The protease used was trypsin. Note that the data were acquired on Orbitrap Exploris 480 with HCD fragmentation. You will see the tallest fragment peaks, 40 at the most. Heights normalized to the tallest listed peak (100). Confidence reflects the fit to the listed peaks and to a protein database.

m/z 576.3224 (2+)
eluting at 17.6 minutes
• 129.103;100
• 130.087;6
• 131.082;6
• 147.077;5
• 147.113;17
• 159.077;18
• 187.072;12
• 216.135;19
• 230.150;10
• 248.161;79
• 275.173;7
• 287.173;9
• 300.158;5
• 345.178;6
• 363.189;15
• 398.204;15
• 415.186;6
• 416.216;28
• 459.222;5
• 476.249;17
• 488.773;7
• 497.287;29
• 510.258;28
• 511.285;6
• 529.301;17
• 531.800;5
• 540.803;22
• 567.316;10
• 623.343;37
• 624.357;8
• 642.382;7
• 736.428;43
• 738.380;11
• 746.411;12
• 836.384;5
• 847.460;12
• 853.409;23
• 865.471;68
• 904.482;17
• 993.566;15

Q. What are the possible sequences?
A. ASKEILFDTK (99%)

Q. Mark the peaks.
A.
* 129.103 = y1-H2O
* 130.087 = y1-NH3
* 131.082 = a2
* 147.113 = y1
* 159.077 = b2
* 216.135 = internal SK
* 230.150 = y2-H2O
* 248.161 = y2
* 287.173 = b3
* 345.178 = y3-H2O
* 363.189 = y3
* 398.204 = b4-H2O
* 416.216 = b4
* 488.773 = y8-NH3++
* 497.287 = y8++
* 510.258 = y4
* 511.285 = b5-H2O
* 529.301 = b5
* 531.800 = y9-H2O++
* 540.803 = y9++
* 567.316 = p-H2O++
* 623.343 = y5
* 642.382 = b6
* 736.428 = y6
* 847.460 = y7-H2O
* 865.471 = y7
* 904.482 = b8
* 993.566 = y8
Apparently also in the isolation window: DAIDYVSNKQ (2+), giving y1 147.077, b2 187.072, y2 275.173, b3 300.158, b4 415.186, y4 476.249, y6 738.380, y7 853.409